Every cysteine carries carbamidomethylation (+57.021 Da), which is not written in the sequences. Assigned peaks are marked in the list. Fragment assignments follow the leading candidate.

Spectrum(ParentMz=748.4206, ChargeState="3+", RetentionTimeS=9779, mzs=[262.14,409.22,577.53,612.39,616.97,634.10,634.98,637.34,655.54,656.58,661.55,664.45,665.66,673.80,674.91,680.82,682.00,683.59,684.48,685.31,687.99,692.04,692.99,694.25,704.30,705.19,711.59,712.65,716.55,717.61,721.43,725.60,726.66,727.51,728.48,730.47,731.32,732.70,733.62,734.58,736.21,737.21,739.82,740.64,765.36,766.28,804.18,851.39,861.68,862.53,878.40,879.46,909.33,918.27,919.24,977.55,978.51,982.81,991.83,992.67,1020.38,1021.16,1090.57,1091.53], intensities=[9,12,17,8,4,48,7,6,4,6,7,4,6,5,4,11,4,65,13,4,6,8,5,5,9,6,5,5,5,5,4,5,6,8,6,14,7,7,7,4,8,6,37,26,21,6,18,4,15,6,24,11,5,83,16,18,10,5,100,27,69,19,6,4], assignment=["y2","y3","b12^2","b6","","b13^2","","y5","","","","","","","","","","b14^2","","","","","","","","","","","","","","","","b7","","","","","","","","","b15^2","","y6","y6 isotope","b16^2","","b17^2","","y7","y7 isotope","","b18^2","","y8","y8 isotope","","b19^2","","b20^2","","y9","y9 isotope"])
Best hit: VTKSPVDAGKAVIVIQDIFGW (99%)
PTMs: none; Molecular formula: C105H167N25O29; Error: +1.7 ppm; Explained intensity: 65%; Cleavages seen: 11 of 20; Protein: Carboxymethylenebutenolidase homolog (CMBL, Q96DG6); Organism: Homo sapiens; Measured neutral mass: 2242.240 Da; Order taken from the database: V1-V6, A8-V12

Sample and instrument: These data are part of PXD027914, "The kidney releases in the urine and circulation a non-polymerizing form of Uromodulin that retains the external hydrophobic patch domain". Organism(s): Homo sapiens. Experimental condition: method: Orbitrap Fusion Lumos, chymotrypsin digest, CID. Proteolytic enzyme: chymotrypsin. The method of fragmentation was CID. Fragment masses are of low resolution, good to about 0.5 m/z.